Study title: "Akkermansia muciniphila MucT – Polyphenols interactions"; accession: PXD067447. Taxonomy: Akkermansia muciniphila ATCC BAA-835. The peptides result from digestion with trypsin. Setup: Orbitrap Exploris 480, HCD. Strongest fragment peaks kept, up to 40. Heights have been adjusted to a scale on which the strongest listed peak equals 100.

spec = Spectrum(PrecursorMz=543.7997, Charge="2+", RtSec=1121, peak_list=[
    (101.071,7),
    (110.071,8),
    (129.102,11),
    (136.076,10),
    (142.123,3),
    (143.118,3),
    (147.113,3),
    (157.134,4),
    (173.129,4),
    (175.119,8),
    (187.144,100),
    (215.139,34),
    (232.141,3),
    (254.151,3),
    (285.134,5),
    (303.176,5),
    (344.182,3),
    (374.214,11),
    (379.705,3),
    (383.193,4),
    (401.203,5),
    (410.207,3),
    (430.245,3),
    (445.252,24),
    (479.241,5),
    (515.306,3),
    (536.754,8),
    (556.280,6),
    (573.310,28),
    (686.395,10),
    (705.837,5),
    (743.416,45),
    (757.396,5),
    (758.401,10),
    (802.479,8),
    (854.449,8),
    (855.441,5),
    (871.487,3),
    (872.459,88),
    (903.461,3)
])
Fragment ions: [(175.119, "y(1) +R"), (232.141, "y(2) +G"), (303.176, "y(3) +A"), (374.214, "y(4) +A"), (445.252, "y(5) +A"), (573.310, "y(6) +Q"), (686.395, "y(7) +L"), (743.416, "y(8) +G"), (872.459, "y(9) +E"), (215.139, "b(2) +TI"), (344.182, "b(3) +E"), (401.203, "b(4) +G"), (556.280, "y(6)-NH3"), (854.449, "y(9)-H2O"), (383.193, "b(4)-H2O"), (187.144, "a(2)"), (101.071, "imm Q")]
Putative peptide: TIEGLQAAAGR - 99%
Modifications: none; Calculated monoisotopic mass: 1085.5829 Da; Intensity explained: 76%; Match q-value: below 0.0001; Protein match: Phage major capsid protein (Amuc_1497, B2UL46); Observed mass: 1085.585 Da